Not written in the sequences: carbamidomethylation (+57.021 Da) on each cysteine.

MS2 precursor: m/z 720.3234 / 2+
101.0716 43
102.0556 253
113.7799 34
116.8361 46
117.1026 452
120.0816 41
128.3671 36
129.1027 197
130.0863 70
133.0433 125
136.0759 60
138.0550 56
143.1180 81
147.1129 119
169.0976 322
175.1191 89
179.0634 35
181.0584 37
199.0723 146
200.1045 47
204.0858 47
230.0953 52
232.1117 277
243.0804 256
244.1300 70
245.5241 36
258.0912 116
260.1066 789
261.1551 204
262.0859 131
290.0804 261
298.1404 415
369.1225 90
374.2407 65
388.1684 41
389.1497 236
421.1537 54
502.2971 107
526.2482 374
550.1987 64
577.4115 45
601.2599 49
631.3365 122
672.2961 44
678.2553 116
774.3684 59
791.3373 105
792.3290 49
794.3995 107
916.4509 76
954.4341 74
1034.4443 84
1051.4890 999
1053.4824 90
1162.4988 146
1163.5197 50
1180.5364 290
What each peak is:
mz,ion
1051.4890,y8
260.1066,b2
526.2482,y8 2+
1180.5364,y9
232.1117,a2
290.0804,internal-CE
102.0556,E immonium
389.1497,b3
261.1551,y2
129.1027,y1-H2O
262.0859,internal-CE-CO
133.0433,C(cam) immonium
631.3365,y5
147.1129,y1
258.0912,internal-PC
678.2553,internal-PCYEQ
794.3995,y6
502.2971,y4
791.3373,internal-PCYEQL
954.4341,y7
130.0863,y1-NH3
244.1300,y2-NH3
374.2407,y3
550.1987,internal-EPCY
136.0759,Y immonium
421.1537,internal-PCY
230.0953,internal-PC-CO
101.0716,Q immonium
Interpretation: VCEPCYEQLNK - 99%
Modified residues: only the fixed ones | Molecular formula: C60H94N16O21S2 | Precursor error: +7.1 ppm | Bonds covered: 9 of 10 | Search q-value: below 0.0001 | Taxon: Mus musculus

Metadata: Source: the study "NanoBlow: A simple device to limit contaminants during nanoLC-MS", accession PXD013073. The sample was obtained from Mus musculus. Digestion: trypsin. Instrument = Q Exactive; fragmentation = HCD.